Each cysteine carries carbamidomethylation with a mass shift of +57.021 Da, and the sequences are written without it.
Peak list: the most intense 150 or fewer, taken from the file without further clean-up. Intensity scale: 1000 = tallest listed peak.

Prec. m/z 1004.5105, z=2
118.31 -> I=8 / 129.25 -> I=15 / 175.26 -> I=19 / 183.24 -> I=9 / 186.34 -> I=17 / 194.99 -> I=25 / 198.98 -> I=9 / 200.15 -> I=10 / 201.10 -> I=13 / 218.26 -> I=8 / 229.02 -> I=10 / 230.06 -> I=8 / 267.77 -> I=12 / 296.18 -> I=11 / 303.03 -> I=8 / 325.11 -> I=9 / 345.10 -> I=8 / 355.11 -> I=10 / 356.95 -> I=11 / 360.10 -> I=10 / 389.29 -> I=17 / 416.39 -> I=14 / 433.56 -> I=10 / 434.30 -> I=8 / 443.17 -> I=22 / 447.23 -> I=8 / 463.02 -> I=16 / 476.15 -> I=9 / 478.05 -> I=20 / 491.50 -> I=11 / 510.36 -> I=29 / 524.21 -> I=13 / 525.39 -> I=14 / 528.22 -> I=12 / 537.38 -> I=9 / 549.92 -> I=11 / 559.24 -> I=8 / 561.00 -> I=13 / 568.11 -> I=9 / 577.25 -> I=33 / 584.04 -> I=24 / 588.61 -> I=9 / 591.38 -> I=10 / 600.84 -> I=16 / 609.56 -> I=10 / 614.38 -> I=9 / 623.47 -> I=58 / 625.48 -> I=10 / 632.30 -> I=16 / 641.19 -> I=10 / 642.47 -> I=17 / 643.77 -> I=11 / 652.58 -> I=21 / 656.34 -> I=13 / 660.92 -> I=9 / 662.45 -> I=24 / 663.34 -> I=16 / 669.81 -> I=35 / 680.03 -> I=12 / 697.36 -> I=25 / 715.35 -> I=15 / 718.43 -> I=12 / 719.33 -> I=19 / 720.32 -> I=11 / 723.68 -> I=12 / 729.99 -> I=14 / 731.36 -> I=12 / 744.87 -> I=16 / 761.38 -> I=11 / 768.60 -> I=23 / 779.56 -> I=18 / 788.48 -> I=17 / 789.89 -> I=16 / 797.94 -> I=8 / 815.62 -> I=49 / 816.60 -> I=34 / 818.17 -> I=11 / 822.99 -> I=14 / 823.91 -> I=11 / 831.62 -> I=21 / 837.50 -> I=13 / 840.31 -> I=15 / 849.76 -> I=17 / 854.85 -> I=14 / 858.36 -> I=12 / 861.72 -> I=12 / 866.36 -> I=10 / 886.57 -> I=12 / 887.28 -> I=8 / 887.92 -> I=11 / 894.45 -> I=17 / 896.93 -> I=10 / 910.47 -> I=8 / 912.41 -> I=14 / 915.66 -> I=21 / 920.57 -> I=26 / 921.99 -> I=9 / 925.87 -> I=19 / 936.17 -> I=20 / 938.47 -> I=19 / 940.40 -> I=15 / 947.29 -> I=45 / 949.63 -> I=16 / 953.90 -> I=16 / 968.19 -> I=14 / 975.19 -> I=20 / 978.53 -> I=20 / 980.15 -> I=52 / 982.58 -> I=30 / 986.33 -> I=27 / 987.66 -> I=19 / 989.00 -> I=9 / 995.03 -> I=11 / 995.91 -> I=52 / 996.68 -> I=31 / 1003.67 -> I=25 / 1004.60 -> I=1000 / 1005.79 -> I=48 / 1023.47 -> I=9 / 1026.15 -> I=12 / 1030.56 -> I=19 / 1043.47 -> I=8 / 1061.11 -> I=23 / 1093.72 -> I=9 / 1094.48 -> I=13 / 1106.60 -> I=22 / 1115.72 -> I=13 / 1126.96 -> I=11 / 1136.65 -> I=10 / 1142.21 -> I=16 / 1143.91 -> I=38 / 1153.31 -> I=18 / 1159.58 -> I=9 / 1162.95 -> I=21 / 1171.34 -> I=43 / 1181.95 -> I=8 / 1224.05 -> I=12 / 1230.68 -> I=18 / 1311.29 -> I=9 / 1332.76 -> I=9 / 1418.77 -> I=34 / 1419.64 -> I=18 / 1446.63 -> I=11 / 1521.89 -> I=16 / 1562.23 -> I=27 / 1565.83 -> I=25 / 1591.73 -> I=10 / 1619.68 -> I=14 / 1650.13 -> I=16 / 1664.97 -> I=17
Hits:
1) KSQVFSTAEDNQNAVTIR (90%)
Formula: C84H138N26O31; Calculated monoisotopic mass: 2007.0021 Da; Precursor mass error: +2.1 ppm; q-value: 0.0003; Protein's organism: Methylorubrum extorquens; Neutral mass: 2007.006 Da
Fragment matches: y1 175.26; b2-NH3 198.98; y3 389.29; b4 443.17; y5 559.24; y6-NH3 656.34; b7-NH3 761.38; y16++ 896.93; y8 915.66; b9 978.53; parent-H2O++ 995.91; y9 1030.56; y10 1159.58; y11 1230.68; y13 1418.77; y13 iso1 1419.64; y14 1565.83; b15 1619.68; y15 1664.97

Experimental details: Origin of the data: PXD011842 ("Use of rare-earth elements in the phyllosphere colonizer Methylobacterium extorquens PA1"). The sample is from Methylorubrum extorquens PA1. Cells lysed in 8 M urea by sonication, reduced with TCEP, alkylated with iodoacetamide, trypsin-digested, C18-desalted; nanoLC on a 50 cm EASY-Spray C18 column, Orbitrap Fusion DDA top-speed with HCD and ion-trap MS2. Recorded for this sample: strain: PA1; material: bacterial cells; setting: in planta (Arabidopsis thaliana phyllosphere). Protease used: trypsin. MS/MS on Orbitrap Fusion, fragmentation by HCD. Fragment tolerance: 0.5 m/z.